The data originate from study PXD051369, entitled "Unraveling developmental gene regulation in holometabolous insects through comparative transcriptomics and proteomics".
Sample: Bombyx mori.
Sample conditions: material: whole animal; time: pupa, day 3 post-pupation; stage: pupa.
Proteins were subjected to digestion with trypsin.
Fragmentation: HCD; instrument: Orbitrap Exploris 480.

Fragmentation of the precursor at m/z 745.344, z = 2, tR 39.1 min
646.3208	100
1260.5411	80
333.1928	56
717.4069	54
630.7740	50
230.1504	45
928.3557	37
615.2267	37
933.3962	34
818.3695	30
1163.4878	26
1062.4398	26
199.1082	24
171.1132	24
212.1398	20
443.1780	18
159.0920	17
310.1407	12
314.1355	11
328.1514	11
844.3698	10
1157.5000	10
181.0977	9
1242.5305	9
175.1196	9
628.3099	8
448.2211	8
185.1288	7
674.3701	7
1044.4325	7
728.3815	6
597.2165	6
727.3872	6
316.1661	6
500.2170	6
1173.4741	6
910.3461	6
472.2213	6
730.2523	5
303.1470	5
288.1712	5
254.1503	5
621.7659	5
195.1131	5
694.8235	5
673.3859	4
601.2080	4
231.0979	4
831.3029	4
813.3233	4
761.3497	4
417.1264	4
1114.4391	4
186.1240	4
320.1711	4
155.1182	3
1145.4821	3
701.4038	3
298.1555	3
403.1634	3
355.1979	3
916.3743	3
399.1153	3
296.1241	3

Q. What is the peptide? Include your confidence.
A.
  TKPTEN(+0.98)GDPTDWK - 0.99

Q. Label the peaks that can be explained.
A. 159.0920 (Imm-W); 171.1132 (internal PT-CO); 181.0977 (internal PT-H2O); 199.1082 (internal PT); 212.1398 (b2-H2O); 230.1504 (b2); 231.0979 (internal TE); 296.1241 (internal DPT-H2O); 314.1355 (internal DPT); 316.1661 (y2-NH3); 328.1514 (b6-NH3²⁺); 333.1928 (y2); 403.1634 (internal TDW); 417.1264 (internal EN(+0.98)GD); 443.1780 (internal PTEN(+0.98)); 448.2211 (y3); 500.2170 (internal PTDW); 615.2267 (internal PTEN(+0.98)GD); 621.7659 (y11-H2O²⁺); 628.3099 (y5-H2O); 630.7740 (y11²⁺); 646.3208 (y5); 694.8235 (y12²⁺); 761.3497 (y6); 818.3695 (y7); 844.3698 (b8); 916.3743 (y8-NH3); 933.3962 (y8); 1044.4325 (y9-H2O); 1062.4398 (y9); 1145.4821 (y10-H2O); 1157.5000 (b11); 1163.4878 (y10); 1242.5305 (y11-H2O); 1260.5411 (y11)

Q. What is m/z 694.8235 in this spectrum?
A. The signal at m/z 694.8235 is annotated y12²⁺: the last 12 residues (KPTENGDPTDWK), charge 2+.

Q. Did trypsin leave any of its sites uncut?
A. No.